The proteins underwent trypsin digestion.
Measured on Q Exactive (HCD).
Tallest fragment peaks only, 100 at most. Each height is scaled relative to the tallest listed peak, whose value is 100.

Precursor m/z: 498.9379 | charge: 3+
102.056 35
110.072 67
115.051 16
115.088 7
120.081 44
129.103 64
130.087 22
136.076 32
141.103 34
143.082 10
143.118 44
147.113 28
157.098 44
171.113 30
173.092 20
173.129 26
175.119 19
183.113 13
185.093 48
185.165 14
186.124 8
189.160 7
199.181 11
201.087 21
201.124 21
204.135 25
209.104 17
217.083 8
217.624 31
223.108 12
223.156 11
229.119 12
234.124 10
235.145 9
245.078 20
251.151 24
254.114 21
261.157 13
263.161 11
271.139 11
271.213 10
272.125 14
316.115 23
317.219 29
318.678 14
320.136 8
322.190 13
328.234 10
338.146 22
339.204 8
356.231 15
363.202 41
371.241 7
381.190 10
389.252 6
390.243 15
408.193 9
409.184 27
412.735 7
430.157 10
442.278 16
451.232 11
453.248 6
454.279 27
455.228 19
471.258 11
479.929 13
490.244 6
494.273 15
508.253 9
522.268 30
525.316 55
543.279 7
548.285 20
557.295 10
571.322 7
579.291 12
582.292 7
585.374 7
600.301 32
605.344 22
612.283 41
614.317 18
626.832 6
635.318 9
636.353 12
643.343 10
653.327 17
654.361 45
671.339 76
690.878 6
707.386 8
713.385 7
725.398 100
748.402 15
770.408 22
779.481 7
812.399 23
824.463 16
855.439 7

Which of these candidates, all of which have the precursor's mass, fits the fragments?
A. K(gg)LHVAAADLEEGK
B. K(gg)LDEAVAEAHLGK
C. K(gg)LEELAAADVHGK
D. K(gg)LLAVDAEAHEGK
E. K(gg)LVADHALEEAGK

B. b and y ion matches: 5 for A, 17 for B, 5 for C, 5 for D and 4 for E.

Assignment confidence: 0.99
Assigned peaks: 147.113 = y1 | 204.135 = y2 | 317.219 = y3 | 454.279 = y4 | 525.316 = y5 | 263.161 = y5++ | 654.361 = y6 | 725.398 = y7 | 363.202 = y7++ | 824.463 = y8 | 412.735 = y8++ | 626.832 = y12++ | 356.231 = b2 | 471.258 = b3 | 600.301 = b4 | 671.339 = b5 | 770.408 = b6 | 129.103 = y1-H2O | 130.087 = y1-NH3 | 186.124 = y2-H2O | 636.353 = y6-H2O | 318.678 = y6-H2O++ | 707.386 = y7-H2O | 339.204 = b2-NH3 | 453.248 = b3-H2O | 582.292 = b4-H2O | 653.327 = b5-H2O | 328.234 = a2 | 643.343 = a5 | 254.114 = int AEA-H2O | 272.125 = int AEA | 316.115 = int DEA | 320.136 = int EAH-H2O | 322.190 = int AHL | 338.146 = int EAH | 409.184 = int AEAH | 451.232 = int EAHL | 102.056 = immonium E | 110.072 = immonium H